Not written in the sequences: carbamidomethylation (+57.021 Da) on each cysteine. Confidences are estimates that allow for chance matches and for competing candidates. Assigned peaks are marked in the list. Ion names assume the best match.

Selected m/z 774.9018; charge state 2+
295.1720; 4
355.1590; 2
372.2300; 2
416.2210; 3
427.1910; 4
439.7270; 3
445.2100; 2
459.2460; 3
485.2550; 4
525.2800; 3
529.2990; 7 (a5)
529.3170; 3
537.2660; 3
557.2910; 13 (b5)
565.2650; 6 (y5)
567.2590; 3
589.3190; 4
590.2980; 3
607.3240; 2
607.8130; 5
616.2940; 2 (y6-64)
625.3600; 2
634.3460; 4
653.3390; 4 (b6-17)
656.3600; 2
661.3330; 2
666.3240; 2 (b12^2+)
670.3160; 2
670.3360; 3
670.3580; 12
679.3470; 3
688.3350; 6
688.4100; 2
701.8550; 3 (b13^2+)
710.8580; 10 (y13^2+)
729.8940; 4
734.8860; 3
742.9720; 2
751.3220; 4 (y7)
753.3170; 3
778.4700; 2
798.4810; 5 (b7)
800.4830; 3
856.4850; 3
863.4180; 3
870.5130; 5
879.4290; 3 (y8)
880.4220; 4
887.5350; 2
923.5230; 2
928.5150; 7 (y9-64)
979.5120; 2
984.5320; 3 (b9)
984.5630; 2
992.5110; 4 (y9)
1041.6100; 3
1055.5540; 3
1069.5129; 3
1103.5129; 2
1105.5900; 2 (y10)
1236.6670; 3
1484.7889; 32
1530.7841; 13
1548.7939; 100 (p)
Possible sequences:
* KGEELLKADEM[Oxidation]AAK | 0.99
Mods: oxidation on M11
Molecular formula: C65H113N17O24S
Calculated monoisotopic mass: 1547.7865 Da
Explained intensity: 48%
Cleavages seen: 8 of 13
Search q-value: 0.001
Precursor neutral mass: 1547.789 Da
Order taken from the database: G2-E4, A8-D9, E10-A12

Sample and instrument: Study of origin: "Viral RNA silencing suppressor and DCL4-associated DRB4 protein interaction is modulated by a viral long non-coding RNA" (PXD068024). The biological material was derived from Nicotiana benthamiana. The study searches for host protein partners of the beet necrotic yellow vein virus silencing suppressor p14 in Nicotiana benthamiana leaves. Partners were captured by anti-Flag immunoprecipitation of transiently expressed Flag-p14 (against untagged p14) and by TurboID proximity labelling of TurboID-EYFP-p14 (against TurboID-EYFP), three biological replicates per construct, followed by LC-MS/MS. Conditions of this sample: material: leaf; treatment: TurboID-EYFP-p14 (bait); extract: streptavidin enrichment of biotinylated proteins; dose: 200 µM biotin; time: 40 h post-infiltration plus 6 h biotin; method: timsTOF Pro 2, DDA. Protease used: trypsin.